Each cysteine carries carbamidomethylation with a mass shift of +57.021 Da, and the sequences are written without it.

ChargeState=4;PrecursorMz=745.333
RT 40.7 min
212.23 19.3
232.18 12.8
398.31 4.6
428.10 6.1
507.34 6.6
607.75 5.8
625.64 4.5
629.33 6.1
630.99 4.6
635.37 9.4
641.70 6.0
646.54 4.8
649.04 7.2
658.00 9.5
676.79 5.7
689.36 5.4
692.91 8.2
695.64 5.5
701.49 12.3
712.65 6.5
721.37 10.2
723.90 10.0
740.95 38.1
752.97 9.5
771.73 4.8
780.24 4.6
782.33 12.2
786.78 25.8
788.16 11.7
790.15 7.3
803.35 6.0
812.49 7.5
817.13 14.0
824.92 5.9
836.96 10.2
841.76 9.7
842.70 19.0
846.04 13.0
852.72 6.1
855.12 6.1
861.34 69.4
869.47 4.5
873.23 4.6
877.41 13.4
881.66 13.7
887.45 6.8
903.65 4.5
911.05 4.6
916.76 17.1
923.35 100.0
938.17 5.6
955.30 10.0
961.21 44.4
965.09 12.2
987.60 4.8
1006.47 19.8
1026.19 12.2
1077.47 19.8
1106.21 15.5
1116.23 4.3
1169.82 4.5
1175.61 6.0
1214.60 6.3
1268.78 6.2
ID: PNWGGGAKCGACGKTVYHAEEIQCN(+0.98)GR (prob. 98%)
Molecular formula: C123H188N40O41S3; Matched intensity: 57%; Cleavages seen: 15 of 26; Protein's organism: Pogona vitticeps; Residues the ladder does not order: G4-K8, G10-K14, T15-V16, C24-N25, G26-R27
Fragment assignments:
ion	m/z
y2	232.18
y4	507.34
y5	635.37
y7	877.41
y8	1006.47
y9	1077.47
y10	1214.60
y10 2+	607.75
y11 2+	689.36
y18 2+	1026.19
y19 2+	1106.21
y24 3+	861.34
y25 3+	923.35
y26 3+	961.21
b2	212.23
b3	398.31
b14 2+	701.49
b21 2+	1116.23
b22 3+	782.33
b25 3+	916.76
prec-H2O 4+	740.95

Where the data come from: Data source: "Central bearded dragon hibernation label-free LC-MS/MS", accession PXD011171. Species sampled: Pogona vitticeps. enzyme=trypsin. Measured on Orbitrap Fusion Lumos. Fragments were measured at unit resolution, so match them within 0.5 m/z.